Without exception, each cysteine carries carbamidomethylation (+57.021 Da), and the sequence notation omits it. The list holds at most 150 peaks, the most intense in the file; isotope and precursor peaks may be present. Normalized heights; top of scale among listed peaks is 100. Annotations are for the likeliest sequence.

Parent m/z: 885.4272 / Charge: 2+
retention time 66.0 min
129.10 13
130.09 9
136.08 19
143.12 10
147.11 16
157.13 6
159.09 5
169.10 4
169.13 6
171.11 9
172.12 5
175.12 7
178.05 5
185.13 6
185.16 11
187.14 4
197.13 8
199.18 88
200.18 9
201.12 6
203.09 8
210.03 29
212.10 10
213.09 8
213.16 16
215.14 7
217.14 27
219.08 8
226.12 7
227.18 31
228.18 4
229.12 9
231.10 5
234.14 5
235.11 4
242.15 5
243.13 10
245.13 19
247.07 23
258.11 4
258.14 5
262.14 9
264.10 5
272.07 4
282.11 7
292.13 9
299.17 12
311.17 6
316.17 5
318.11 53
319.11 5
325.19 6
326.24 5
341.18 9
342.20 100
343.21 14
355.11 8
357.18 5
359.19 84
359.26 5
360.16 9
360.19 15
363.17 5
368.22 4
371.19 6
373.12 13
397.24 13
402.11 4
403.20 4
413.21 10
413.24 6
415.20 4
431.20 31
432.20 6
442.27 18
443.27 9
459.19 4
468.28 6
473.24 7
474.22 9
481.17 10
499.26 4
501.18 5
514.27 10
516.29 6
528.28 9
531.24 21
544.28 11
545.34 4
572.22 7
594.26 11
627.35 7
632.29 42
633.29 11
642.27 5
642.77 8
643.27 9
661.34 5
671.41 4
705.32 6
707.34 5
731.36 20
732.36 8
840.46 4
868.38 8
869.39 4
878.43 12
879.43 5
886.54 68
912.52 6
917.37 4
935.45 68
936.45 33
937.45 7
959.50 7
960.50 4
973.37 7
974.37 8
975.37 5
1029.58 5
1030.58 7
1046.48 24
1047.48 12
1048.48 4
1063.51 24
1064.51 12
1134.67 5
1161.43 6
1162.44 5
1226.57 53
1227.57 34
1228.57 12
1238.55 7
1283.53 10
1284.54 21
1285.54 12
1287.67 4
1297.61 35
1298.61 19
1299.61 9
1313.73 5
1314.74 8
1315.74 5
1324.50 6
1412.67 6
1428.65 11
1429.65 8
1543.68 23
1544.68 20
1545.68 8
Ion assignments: 147.11 y1, 262.14 y2, 359.19 y3, 474.22 y4, 531.24 y5, 632.29 y6, 731.36 y7, 878.43 y8, 935.45 y9, 1063.51 y10, 1226.57 y11, 1297.61 y12, 1428.65 y13, 1543.68 y14, 227.18 b2, 342.20 b3, 473.24 b4, 544.28 b5, 707.34 b6, 129.10 y1-H2O, 130.09 y1-NH3, 341.18 y3-H2O, 1046.48 y10-NH3, 199.18 a2, 516.29 a5, 201.12 internal VT, 203.09 internal MA, 213.09 internal DP, 219.08 internal DM-CO, 229.12 internal ID, 235.11 internal AY, 247.07 internal DM, 258.14 internal VTG, 292.13 internal YQ, 318.11 internal DMA, 360.16 internal IDM, 363.17 internal AYQ, 431.20 internal IDMA, 481.17 internal DMAY, 136.08 Imm-Y, 200.18 a2 iso1, 228.18 b2 iso1, 319.11 internal DMA iso1, 343.21 b3 iso1, 360.19 y3 iso1, 432.20 internal IDMA iso1, 633.29 y6 iso1, 732.36 y7 iso1, 879.43 y8 iso1, 936.45 y9 iso1, 937.45 y9 iso2, 1047.48 y10-NH3 iso1, 1048.48 y10-NH3 iso2, 1064.51 y10 iso1, 1227.57 y11 iso1, 1228.57 y11 iso2, 1298.61 y12 iso1, 1299.61 y12 iso2, 1429.65 y13 iso1, 1544.68 y14 iso1, 1545.68 y14 iso2
Candidate: LIDMAYQGFVTGDPDK (0.99)
Elemental formula: C79H120N18O26S | Error: +3.2 ppm | Matched intensity: 62% | Bond coverage: 14 of 15 | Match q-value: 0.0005 | Protein match: aspartate transaminase (PLOB_00016960, A0ABN8R983) | Protein's organism: Porites lobata | Measured neutral mass: 1768.840 Da | Peptide ends: one end was not made by the enzyme

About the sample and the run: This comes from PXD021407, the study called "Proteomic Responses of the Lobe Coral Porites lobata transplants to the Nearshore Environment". Sample source (organism): Porites lobata. Proteolysis: trypsin. For these measurements the instrument was Q Exactive and fragmentation was done by HCD.